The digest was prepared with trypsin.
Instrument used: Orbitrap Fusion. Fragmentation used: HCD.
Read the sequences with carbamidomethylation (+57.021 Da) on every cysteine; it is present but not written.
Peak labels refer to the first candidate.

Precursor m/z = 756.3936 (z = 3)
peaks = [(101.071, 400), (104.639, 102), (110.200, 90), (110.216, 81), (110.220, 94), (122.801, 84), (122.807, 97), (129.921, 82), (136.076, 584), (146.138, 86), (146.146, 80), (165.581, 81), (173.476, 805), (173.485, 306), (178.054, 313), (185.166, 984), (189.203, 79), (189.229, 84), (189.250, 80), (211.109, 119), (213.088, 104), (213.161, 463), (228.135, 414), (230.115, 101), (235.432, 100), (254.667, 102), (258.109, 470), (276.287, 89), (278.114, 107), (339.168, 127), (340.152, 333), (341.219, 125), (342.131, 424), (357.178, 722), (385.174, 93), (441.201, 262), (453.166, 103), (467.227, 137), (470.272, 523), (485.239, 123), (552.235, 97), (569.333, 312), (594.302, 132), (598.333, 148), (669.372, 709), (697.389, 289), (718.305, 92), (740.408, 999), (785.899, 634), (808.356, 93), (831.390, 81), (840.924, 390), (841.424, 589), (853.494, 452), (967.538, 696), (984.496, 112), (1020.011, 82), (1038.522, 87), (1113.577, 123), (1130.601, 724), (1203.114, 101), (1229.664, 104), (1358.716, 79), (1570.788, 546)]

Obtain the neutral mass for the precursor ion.
The m/z less the proton mass (1.00728), all multiplied by 3, is 2266.159 Da.

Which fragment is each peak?
  470.272 y4
  598.333 y5
  669.372 y6
  740.408 y7
  853.494 y8
  967.538 y9
  1130.601 y10
  1229.664 y11
  1358.716 y12
  1570.788 y14
  785.899 y14 2+
  213.161 b2
  341.219 b3
  569.333 b5
  697.389 b6
  1038.522 b9
  1113.577 y10-NH3
  840.924 y15-H2O 2+
  841.424 y15-NH3 2+
  185.166 a2
  213.088 internal-PD
  228.135 internal-VQ
  230.115 internal-QE-CO
  258.109 internal-QE
  278.114 internal-YN
  339.168 internal-VQE-H2O
  342.131 internal-PDE
  357.178 internal-VQE
  441.201 internal-PDEV
  485.239 internal-QEVQ
  718.305 internal-PDEVYN
  101.071 imm(Q)
  136.076 imm(Y)

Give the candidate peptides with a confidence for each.
1. IVQEVQPDEVYNLAAQSHVK 0.99